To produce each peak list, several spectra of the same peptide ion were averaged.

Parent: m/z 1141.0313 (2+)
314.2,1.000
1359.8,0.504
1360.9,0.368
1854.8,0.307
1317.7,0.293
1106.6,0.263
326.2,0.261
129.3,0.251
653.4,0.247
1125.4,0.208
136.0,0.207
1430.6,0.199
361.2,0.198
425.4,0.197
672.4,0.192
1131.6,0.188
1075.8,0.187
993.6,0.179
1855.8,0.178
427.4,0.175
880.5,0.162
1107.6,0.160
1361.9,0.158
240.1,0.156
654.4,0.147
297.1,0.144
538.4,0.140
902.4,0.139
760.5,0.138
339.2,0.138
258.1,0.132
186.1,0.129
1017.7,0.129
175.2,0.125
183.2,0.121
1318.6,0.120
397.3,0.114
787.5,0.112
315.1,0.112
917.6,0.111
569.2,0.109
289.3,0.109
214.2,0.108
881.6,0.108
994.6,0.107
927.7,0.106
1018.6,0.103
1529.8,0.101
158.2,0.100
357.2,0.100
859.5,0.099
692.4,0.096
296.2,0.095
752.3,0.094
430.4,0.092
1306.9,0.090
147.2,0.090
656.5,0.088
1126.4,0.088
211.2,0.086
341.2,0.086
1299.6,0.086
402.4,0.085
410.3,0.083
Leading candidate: NAQIPLDVIWNDDDHMDAAK (confidence 0.99)
Elemental formula: C98H149N27O34S; Monoisotopic mass: 2280.0481 Da; Stretches of unproven order: N1-A2, P5-D7, H15-D17
Identified fragments:
147.2 → y1 +K
289.3 → y3 +AA
672.4 → y6 +HMD
787.5 → y7 +D
902.4 → y8 +D
1017.7 → y9 +D
1131.6 → y10 +N
1317.7 → y11 +W
1430.6 → y12 +I
1529.8 → y13 +V
1854.8 → y16 +PLD
186.1 → b2 +NA
314.2 → b3 +Q
427.4 → b4 +I
752.3 → b7 +PLD
129.3 → y1-18
1299.6 → y11-18
296.2 → b3-18
297.1 → b3-17
410.3 → b4-17
158.2 → a2
1018.6 → y9 isotope
1318.6 → y11 isotope
1855.8 → y16 isotope

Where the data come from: The sample was obtained from Zea mays. Ions fragmented via HCD. Expect fragment mass errors of up to 0.5 m/z.